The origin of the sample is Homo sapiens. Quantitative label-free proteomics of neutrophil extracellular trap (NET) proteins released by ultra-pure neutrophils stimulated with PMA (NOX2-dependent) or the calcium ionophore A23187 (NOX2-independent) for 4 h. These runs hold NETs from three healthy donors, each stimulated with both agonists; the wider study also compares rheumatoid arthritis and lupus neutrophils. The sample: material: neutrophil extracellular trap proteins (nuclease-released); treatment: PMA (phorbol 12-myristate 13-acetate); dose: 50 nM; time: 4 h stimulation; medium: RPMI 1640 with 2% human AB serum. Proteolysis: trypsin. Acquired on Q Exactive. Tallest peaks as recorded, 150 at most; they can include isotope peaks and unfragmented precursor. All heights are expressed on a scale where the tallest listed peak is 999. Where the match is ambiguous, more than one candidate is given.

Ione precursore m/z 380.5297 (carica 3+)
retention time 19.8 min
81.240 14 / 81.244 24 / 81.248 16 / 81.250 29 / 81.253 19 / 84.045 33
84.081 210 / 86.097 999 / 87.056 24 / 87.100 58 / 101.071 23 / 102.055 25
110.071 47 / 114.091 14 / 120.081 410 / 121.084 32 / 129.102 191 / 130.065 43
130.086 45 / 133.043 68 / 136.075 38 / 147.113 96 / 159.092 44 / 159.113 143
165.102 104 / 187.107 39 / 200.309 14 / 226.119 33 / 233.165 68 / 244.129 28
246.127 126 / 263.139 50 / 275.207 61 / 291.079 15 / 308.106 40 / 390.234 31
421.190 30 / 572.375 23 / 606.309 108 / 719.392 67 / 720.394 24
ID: LFC(+57.02)LSEDKK, 99%
Modifications: carbamidomethylation on C3
Molecular formula: C50H82N12O16S
Matched intensity: 76%
Backbone bonds with an ion: 5 of 8
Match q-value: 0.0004
From protein: Cofilin-1 (CFL1, P23528)
Termini: one end was not made by the enzyme
Explained peaks:
84.05 → immonium E-18
84.08 → immonium K-17
86.10 → immonium L/I
87.10 → immonium L/I+i
102.06 → immonium E
120.08 → immonium F
121.08 → immonium F+i
129.10 → y1-18
130.09 → y1-17
133.04 → immonium C(cam)
147.11 → y1
187.11 → y3-17^2
233.17 → a2
244.13 → int DK
275.21 → y2
308.11 → int FC(+57.02)
390.23 → y3
421.19 → b3
606.31 → y5
719.39 → y6
720.39 → y6+i